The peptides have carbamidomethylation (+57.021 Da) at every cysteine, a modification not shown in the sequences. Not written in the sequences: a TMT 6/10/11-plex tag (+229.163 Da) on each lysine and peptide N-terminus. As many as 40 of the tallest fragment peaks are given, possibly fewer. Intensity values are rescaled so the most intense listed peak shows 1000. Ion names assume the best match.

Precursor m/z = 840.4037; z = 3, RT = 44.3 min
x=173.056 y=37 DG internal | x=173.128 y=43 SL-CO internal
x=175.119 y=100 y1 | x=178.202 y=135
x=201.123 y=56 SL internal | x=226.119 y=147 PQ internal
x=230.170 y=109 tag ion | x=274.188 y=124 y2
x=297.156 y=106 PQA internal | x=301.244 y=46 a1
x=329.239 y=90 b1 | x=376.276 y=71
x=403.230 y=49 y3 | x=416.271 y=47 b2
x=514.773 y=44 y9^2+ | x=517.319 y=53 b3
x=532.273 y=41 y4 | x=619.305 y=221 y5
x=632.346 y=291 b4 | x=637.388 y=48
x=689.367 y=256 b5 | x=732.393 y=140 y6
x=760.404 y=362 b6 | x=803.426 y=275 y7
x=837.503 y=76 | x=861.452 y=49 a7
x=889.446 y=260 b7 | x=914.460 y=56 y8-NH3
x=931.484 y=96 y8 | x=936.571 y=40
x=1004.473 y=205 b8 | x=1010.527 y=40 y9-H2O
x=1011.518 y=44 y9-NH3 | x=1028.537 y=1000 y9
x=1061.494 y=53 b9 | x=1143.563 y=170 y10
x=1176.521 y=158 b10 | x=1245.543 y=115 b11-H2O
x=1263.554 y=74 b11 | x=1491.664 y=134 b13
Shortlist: {"VSTDGAEDGDSLDPQALSEEVR": 0.99}
Mods: only the fixed ones; Calculated monoisotopic mass: 2518.1874 Da; Precursor mass error: +0.8 ppm; Cleavages seen: 21 of 21; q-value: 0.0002; Protein: Apolipoprotein A-V (Apoa5, Q8C7G5); Residues: 258-279; Protein's organism: Mus musculus; Observed mass: 2518.189 Da; Order not shown by the fragments: none

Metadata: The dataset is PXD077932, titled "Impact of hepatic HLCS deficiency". The sample was taken from Mus musculus. Sample details: run type: fraction series; material: liver; genotype: Hlcs floxed; time: 24 h fasted; tmt mix: eGFP-injected control and iCre-injected Hlcs liver knockout; fraction: 1. The digest was prepared with trypsin. MS instrument: Orbitrap Fusion Lumos | fragmentation: HCD.